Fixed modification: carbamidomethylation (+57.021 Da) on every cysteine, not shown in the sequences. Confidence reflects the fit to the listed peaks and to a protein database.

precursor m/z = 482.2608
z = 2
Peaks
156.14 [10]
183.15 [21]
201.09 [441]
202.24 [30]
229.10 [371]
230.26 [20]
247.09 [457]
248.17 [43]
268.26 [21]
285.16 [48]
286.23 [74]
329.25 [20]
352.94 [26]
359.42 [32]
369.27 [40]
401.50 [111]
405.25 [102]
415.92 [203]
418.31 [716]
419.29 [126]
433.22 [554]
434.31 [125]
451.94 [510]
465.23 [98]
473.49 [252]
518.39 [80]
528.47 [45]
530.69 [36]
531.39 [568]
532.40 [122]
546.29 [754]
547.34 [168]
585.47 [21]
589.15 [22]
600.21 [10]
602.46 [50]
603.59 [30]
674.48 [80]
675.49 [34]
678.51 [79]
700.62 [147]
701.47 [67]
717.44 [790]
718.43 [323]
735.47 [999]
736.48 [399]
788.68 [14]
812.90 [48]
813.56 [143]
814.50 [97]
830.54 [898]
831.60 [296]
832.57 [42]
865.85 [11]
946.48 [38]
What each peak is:
- y2, 247.09
- y3, 418.31
- y4, 531.39
- y5, 678.51
- y6, 735.47
- b2, 229.10
- b3, 286.23
- b4, 433.22
- b5, 546.29
- b6, 717.44
- b7, 830.54
- b3-H2O, 268.26
- b5-H2O, 528.47
- b7-NH3, 813.56
- a2, 201.09
- a4, 405.25
- a5, 518.39
- b7^2+ or y7-H2O^2+, 415.92
- parent-H2O^2+, 473.49
- y3 M+1, 419.29
- b4 M+1, 434.31
- y4 M+1, 532.40
- b5 M+1, 547.34
- b6 M+1, 718.43
- y6 M+1, 736.48
- b7-NH3 M+1, 814.50
- b7 M+1, 831.60
Candidate sequences:
  DIGFIK(+43.01)LD (fairly high)
Molecular formula: C44H70N10O14
Theoretical neutral mass: 962.5073 Da
Mass error: -0.3 ppm
Source protein: Small ribosomal subunit protein uS14 (RPS29, P62273)
Protein's organism: Homo sapiens
Measured neutral mass: 962.507 Da

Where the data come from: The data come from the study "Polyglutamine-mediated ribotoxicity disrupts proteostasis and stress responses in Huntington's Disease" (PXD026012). Species listed for the study: Homo sapiens and Mus musculus. The sample: method: CID, ion trap MS/MS peak list (MaxQuant). Digestion enzyme: trypsin. Low-resolution MS/MS; allow 0.5 m/z on fragment masses.